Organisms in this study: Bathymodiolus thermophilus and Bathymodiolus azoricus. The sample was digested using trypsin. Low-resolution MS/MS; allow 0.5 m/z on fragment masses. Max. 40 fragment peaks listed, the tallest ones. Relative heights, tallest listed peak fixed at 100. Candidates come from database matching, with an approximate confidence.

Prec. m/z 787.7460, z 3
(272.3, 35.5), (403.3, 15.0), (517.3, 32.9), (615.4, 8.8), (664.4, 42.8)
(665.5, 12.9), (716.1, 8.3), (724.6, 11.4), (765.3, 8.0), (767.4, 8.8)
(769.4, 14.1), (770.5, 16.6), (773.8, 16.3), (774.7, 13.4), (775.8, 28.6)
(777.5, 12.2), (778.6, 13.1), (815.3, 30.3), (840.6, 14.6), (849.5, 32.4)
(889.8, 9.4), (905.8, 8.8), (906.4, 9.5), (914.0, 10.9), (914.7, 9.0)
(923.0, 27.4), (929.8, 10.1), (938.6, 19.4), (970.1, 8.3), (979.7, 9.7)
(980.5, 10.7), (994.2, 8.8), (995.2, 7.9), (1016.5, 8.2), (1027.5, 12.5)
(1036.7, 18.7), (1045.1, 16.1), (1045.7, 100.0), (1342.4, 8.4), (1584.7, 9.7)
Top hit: GSLDIESIVLDEALELFNMPR (prob. 0.90)
Molecular formula: C104H169N25O35S
Matched intensity: 65%
Bond coverage: 10 of 20
Order not shown by the fragments: G1-I5, S7-I8, L10-L14, P20-R21
Matched peaks: y2 at 272.3; y3 at 403.3; y4 at 517.3; y5 at 664.4; y6 at 777.5; y7 at 906.4; y12 2+ at 724.6; y13 2+ at 773.8; y16 2+ at 938.6; b6 at 615.4; b8 at 815.3; b16 2+ at 849.5; b17 2+ at 923.0; b19 2+ at 1045.7; b16-H2O 2+ at 840.6; b17-H2O 2+ at 914.0; b19-H2O 2+ at 1036.7; y5 M+1 at 665.5